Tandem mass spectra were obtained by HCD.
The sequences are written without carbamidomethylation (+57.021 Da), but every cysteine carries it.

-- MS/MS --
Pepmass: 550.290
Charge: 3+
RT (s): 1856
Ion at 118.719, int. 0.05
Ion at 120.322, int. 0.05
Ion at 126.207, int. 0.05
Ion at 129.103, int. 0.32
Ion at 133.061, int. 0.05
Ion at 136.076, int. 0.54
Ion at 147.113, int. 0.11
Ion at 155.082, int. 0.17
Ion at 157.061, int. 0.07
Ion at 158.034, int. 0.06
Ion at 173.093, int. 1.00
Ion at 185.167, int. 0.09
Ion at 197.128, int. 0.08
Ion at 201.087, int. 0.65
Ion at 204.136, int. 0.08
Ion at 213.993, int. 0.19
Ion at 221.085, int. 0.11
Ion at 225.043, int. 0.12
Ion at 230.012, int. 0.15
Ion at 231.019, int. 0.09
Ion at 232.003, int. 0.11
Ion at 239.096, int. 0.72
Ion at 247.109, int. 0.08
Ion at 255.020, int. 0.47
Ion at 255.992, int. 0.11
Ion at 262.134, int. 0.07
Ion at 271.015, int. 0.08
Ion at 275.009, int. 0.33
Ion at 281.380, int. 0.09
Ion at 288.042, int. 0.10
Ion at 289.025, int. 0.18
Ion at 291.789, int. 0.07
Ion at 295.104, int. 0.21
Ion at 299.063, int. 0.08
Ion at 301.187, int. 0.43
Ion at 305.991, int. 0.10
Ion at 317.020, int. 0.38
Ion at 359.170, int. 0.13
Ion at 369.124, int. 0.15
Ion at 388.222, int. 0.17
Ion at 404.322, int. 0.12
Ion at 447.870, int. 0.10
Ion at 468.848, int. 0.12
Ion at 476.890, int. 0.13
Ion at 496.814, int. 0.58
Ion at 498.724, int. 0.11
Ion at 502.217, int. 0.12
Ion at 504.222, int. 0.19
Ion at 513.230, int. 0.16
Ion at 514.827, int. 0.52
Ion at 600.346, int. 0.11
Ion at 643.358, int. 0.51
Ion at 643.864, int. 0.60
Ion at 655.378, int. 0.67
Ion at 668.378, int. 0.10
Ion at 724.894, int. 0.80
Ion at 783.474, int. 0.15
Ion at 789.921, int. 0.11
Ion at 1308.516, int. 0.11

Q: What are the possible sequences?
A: AEYSSSLQKPVASPGK
Posterior probability: 0.99
Runners-up: none

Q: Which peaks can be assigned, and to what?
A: y1 = 147.113, y2 = 204.136, y3 = 301.187, y4 = 388.222, y7 = 655.378, y8 = 783.474, y13 2+ = 643.358, y14 2+ = 724.894, b2 = 201.087, y1-H2O = 129.103, a2 = 173.093, imm. Y = 136.076, y13 2+ iso1 = 643.864